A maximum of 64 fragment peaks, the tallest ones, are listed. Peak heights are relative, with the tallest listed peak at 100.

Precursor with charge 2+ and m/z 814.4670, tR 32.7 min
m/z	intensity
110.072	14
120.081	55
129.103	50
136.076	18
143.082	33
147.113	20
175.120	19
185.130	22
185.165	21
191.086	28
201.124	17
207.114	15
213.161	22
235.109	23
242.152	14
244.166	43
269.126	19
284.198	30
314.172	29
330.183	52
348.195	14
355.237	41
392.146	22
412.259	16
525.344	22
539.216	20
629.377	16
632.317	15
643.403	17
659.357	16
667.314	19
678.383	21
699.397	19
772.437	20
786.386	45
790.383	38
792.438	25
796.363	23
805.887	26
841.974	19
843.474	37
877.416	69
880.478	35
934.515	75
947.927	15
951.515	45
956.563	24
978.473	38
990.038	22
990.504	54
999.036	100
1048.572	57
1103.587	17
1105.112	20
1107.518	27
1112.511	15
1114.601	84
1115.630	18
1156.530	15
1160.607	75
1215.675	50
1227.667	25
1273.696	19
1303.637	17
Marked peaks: 1160.607: y13, 877.416: y10, 990.504: y11, 355.237: b4, 790.383: y9, 284.198: b3, 213.161: b2, 525.344: b6, 185.165: a2, 1273.696: y14, 175.120: y1, 1103.587: y12, 632.317: y7, 242.152: internal VAA
Peptide: IVAAIGLLSGTGAANSGR
P(correct): 0.99
PTMs: none | Bonds covered: 10 of 17 | Source protein: Aldehyde:ferredoxin oxidoreductase, tungsten-containing (aor, Q72CV4) | Position in protein: 52-69 | Protein's organism: Nitratidesulfovibrio vulgaris | Precursor neutral mass: 1626.919 Da | Residues the ladder does not order: I1-V2, G10-T11, G12-G17
Another precursor seems to contribute: FSLVEGQVLDKLYAGGHQGVVAR/3 at m/z 815.11, with 235.109: b2, 348.195: b3, 629.377: y6, 880.478: y9, 951.515: y10, 1227.667: y12

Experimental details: Organisms in this study: Nitratidesulfovibrio vulgaris str. Hildenborough and Methanococcus maripaludis S2. Recorded for this sample: material: whole cells; medium: CCMA medium, anaerobic, 37 °C; time: stationary phase. enzyme=trypsin. Run on Orbitrap Exploris 480, fragmented with HCD.